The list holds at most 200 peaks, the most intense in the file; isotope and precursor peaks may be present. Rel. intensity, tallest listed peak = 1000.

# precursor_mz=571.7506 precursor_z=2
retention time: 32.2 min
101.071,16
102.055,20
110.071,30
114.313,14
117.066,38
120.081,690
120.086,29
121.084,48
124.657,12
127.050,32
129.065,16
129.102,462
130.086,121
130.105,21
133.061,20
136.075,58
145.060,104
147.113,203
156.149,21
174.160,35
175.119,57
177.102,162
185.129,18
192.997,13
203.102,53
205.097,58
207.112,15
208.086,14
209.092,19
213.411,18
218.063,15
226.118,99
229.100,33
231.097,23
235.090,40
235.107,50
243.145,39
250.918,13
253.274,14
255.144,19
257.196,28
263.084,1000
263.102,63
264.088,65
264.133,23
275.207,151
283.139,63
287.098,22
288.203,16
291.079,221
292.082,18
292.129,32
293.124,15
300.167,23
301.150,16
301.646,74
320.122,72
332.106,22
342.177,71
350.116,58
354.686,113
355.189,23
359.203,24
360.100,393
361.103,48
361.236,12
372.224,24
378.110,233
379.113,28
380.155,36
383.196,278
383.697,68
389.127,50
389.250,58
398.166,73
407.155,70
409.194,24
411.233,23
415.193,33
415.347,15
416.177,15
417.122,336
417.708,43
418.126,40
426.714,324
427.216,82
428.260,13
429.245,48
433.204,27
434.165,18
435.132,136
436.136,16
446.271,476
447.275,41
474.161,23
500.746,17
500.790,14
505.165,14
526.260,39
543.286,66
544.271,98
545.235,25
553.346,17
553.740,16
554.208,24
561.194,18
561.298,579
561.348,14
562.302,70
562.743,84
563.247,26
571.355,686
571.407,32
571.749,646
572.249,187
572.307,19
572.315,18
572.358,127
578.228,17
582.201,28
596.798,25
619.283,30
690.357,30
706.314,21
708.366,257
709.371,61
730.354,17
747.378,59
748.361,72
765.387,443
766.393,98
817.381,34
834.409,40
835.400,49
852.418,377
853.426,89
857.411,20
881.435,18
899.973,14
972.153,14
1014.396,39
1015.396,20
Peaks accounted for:
ion	m/z
y1 +K	147.113
y2 +K	275.207
y3 +N	389.250
y4 +G	446.271
y5 +D	561.298
y6 +F	708.366
y6(2+)	354.686
y7 +G	765.387
y7(2+)	383.196
y8 +S	852.418
y8(2+)	426.714
b2 +C(pyrocam)F	291.079
b3 +S	378.110
b4 +G	435.132
b5 +F	582.201
y1-18	129.102
y1-17	130.086
y2-18	257.196
y3-17	372.224
y4-18	428.260
y4-17	429.245
y5-18	543.286
y5-17	544.271
y6-18	690.357
y7-18	747.378
y7-17	748.361
y8-18	834.409
y8-17	835.400
y8-18(2+)	417.708
b3-18	360.100
b4-18	417.122
a2	263.084
a3	350.116
a5	554.208
precursor-18(2+)	562.743
precursor(2+)	571.749
int. SG-28	117.066
int. SG-18	127.050
int. SG	145.060
int. GF-28	177.102
int. GF	205.097
int. FS-28	207.112
int. FS	235.107
int. NK	243.145
int. FD	263.102
int. DGN	287.098
int. FSG	292.129
int. GNK	300.167
int. GFD	320.122
int. SGFD	407.155
int. DGNK	415.193
int. FDGN	434.165
imm(F)	120.081
imm(F) 13C	121.084
y1-18 13C	130.105
a2 13C	264.088
b2 13C	292.082
y6(2+) 13C	355.189
b3-18 13C	361.103
b3 13C	379.113
y7(2+) 13C	383.697
b4-18 13C	418.126
y8(2+) 13C	427.216
b4 13C	436.136
y4 13C	447.275
y5 13C	562.302
precursor-18(2+) 13C	563.247
precursor(2+) 13C	572.249
y6 13C	709.371
y7 13C	766.393
y8 13C	853.426
Sequence: C(pyrocam)FSGFDGNKK
ID confidence: more likely than not, 75%
Observed mass: 1141.487 Da

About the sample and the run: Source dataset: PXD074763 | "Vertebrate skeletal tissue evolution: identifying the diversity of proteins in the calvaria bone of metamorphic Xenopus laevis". Sample from Xenopus laevis. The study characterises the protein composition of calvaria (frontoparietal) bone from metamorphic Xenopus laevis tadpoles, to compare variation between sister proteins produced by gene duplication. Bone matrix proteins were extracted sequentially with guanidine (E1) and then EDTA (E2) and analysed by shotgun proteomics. The sample: material: calvaria bone (frontoparietal); time: stage NF60 (metamorphic tadpole). The protein sample was treated with trypsin for digestion. The measurements used Q Exactive HF-X as the mass spectrometer and HCD for fragmentation.